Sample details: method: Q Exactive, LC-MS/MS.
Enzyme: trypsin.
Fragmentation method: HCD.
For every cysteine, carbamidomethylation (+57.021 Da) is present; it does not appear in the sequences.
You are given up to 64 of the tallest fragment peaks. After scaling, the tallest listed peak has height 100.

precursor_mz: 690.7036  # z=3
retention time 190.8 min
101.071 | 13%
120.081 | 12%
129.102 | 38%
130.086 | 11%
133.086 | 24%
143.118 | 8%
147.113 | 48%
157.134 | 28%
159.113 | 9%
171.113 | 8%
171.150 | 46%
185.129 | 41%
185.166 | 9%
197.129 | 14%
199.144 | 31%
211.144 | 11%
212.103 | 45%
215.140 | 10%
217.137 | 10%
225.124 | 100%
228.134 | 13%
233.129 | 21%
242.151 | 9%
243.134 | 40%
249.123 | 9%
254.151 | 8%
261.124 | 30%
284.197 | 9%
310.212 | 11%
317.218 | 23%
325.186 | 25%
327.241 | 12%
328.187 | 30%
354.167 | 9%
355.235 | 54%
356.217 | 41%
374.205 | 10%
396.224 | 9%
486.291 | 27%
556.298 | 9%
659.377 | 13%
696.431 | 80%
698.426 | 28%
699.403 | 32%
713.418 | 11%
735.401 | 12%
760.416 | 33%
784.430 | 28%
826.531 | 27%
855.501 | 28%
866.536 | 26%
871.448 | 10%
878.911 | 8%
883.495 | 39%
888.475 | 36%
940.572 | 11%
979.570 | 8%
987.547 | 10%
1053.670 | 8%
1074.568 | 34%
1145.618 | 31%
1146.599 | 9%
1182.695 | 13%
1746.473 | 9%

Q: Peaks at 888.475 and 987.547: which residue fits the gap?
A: Measured gap 99.072 versus residue mass 99.068: a match to valine (V).

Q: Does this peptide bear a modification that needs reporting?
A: Yes: acetylation on the N-terminus.

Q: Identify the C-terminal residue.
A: K = lysine.

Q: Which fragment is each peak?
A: y1 +K (147.113); y3 +GL (317.218); y3²⁺ (159.113); y6 +NEV (659.377); y7 +T (760.416); y8 +Q (888.475); y9 +V (987.547); y10 +S (1074.568); y11 +A (1145.618); y14²⁺ +PNI (735.401); b2 +[+42.0106]-TV (243.134); b3 +L (356.217); y1-H2O (129.102); y1-NH3 (130.086); y8-NH3 (871.448); b2-H2O (225.124); a2 (215.140); int PNI (325.186); int PNIA (396.224); Q immonium (101.071)

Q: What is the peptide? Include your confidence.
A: [+42.0106]-TVLMNPNIASVQTNEVGLK
Probability: 0.99

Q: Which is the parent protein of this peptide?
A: Carbamoyl-phosphate synthase [ammonia], mitochondrial (CPS1, P31327), residues 459 to 477.

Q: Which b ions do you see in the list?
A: b2 and b3.

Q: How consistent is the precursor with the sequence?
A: The computed m/z is 690.7015; the error is therefore +3.0 ppm.